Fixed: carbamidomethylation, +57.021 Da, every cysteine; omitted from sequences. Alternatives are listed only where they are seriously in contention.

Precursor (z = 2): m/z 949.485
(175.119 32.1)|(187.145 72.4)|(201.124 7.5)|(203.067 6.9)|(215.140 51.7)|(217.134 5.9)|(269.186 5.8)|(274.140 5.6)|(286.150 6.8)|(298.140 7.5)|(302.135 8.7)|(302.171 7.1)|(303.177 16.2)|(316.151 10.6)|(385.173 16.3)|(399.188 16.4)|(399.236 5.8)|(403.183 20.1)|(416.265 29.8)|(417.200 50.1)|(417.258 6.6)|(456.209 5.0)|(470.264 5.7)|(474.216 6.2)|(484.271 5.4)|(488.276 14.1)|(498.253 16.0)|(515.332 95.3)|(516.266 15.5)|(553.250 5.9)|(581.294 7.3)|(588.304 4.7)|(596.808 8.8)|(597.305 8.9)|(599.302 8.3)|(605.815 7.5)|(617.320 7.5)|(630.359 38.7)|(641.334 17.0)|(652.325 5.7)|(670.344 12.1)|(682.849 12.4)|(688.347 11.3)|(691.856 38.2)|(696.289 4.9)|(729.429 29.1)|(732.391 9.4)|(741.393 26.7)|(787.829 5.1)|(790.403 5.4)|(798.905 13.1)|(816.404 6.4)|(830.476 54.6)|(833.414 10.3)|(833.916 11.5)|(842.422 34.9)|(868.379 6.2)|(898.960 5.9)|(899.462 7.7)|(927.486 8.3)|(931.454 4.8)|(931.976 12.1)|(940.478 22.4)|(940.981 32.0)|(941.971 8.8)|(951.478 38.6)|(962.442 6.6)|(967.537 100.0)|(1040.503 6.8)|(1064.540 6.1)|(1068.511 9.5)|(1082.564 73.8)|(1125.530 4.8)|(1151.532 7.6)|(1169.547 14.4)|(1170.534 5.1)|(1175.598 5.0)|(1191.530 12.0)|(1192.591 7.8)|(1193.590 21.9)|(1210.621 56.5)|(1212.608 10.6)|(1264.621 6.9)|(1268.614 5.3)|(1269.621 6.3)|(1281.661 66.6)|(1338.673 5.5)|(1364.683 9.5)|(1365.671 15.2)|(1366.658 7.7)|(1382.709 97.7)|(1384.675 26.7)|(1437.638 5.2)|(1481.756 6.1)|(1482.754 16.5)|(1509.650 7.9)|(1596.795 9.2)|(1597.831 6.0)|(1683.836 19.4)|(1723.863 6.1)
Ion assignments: y1 (175.119) | y2 (303.177) | y3 (416.265) | y4 (515.332) | y5 (630.359) | y6 (729.429) | y7 (830.476) | y8 (967.537) | y8++ (484.271) | y9 (1082.564) | y10 (1210.621) | y10++ (605.815) | y11 (1281.661) | y11++ (641.334) | y12 (1382.709) | y12++ (691.856) | y13++ (741.393) | y14 (1596.795) | y14++ (798.905) | y15 (1683.836) | y15++ (842.422) | y16++ (898.960) | b2 (215.140) | b3 (302.171) | b4 (417.200) | b5 (516.266) | b6 (617.320) | b7 (688.347) | b8 (816.404) | b10 (1068.511) | b11 (1169.547) | b12 (1268.614) | b16 (1723.863) | y2-NH3 (286.150) | y3-NH3 (399.236) | y9-H2O (1064.540) | y10-NH3 (1193.590) | y10-H2O++ (596.808) | y10-NH3++ (597.305) | y11-NH3 (1264.621) | y12-H2O (1364.683) | y12-NH3 (1365.671) | y12-H2O++ (682.849) | y13-H2O++ (732.391) | y15-H2O++ (833.414) | y15-NH3++ (833.916) | b4-H2O (399.188) | b5-H2O (498.253) | b6-H2O (599.302) | b7-H2O (670.344) | b11-H2O (1151.532) | a2 (187.145) | a5 (488.276) | a10 (1040.503) | precursor-H2O++ (940.478) | precursor-NH3++ (940.981) | internal LS (201.124) | internal SD (203.067) | internal LSD-H2O (298.140) | internal SDV (302.135) | internal LSD (316.151) | internal SDVT (403.183) | y16++ isotope (899.462) | b12 isotope (1269.621)
Plausible peptides:
1) TLSDVTAQDHTVDVLQR (prob. 99%)
Share of listed intensity explained: 83%
Backbone bonds with an ion: 16 of 16
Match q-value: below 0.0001
Protein: Replication factor C subunit 2 (FUG_LOCUS257669, A0A2H3G6U9)
Taxon: Gibberella zeae
Order not shown by the fragments: none

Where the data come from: Material from Fusarium graminearum was analysed. Peptides were generated by digestion with trypsin. Run on Q Exactive.